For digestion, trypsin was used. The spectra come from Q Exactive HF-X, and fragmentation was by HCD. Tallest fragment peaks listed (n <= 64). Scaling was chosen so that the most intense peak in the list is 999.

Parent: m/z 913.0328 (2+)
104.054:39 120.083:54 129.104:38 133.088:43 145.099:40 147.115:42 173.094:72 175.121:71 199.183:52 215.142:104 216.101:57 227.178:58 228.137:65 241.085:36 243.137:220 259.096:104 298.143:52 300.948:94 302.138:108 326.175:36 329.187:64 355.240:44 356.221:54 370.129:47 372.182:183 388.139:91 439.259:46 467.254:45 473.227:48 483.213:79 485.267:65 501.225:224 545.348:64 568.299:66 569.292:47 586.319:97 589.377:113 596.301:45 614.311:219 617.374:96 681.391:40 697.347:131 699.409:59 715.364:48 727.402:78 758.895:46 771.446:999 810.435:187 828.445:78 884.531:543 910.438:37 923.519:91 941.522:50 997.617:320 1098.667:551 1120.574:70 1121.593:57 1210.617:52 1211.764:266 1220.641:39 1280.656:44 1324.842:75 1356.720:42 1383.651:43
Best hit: IEEELLTLIPEASVIR - confident, 99%
Molecular formula: C82H141N19O27 | Precursor error: +14.6 ppm | Intensity explained: 69% | Bonds covered: 10 of 15 | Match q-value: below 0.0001 | Order not fixed by the main ion series: I1-E2, P10-E11, A12-I15
Ions assigned:
y7	771.446
y10	1098.667
y8	884.531
y9	997.617
b4	501.225
b2	243.137
b5	614.311
b7-H2O	810.435
b3	372.182
internal EE	259.096
a2	215.142
a5	586.319
b8-H2O	923.519
internal EEE	388.139
b4-H2O	483.213
b6	727.402
b7	828.445
y12	1324.842
y1	175.121
internal EELL	485.267
y5	545.348
internal LL	227.178
internal ELL	356.221
internal LL-CO	199.183
internal PEA	298.143
b8	941.522
a4	473.227
internal EEE-H2O	370.129
b5-H2O	596.301
internal EE-H2O	241.085